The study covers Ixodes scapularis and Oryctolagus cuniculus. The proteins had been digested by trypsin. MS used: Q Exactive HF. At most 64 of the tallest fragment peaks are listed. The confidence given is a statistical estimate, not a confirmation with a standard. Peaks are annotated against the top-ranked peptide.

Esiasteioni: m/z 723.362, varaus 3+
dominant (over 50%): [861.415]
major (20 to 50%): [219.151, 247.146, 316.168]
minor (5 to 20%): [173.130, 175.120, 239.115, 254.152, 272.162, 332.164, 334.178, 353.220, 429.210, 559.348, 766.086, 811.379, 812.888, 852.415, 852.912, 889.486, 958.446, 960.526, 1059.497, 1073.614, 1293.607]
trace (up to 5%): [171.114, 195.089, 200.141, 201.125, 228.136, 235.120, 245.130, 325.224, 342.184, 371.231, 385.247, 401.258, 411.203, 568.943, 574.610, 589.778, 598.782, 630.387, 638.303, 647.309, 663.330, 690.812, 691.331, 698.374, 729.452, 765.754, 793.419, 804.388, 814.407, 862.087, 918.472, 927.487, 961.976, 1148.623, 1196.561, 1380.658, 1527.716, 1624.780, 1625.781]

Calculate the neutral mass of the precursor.
The value is 2167.064 Da, the product of (m/z − 1.00728) and 3.

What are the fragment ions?
| m/z | ion |
|---|---|
| 175.120 | y1 +R |
| 811.379 | y6 |
| 958.446 | y7 +F |
| 1059.497 | y8 +T |
| 1196.561 | y9 +H |
| 598.782 | y9^2+ |
| 1293.607 | y10 +P |
| 647.309 | y10^2+ |
| 1380.658 | y11 +S |
| 1527.716 | y12 +F |
| 1624.780 | y13 +P |
| 812.888 | y13^2+ |
| 861.415 | y14^2+ +P |
| 247.146 | b2 +FV |
| 334.178 | b3 +S |
| 589.778 | y9-18^2+ |
| 638.303 | y10-18^2+ |
| 852.415 | y14-18^2+ |
| 316.168 | b3-18 |
| 219.151 | a2 |
| 173.130 | int SL-28 |
| 201.125 | int SL |
| 235.120 | int PH |
| 239.115 | int HT |
| 245.130 | int PF |
| 332.164 | int PFS |
| 342.184 | int PPF |
| 663.330 | int PPFSPH |
| 852.912 | y14-18^2+ isotope |
| 1625.781 | y13 isotope |

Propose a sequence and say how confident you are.
1) FVSLPPFSPHTFSC[Carbamidomethyl]LFER, probability 0.99
Looks chimeric with: VATVIAC[Carbamidomethyl]VAGELLK/2 at m/z 722.42, with b2 171.114, b3 272.162, b4 371.231, y5 559.348, y6 630.387, y7 729.452, y8 889.486, y9 960.526, y10 1073.614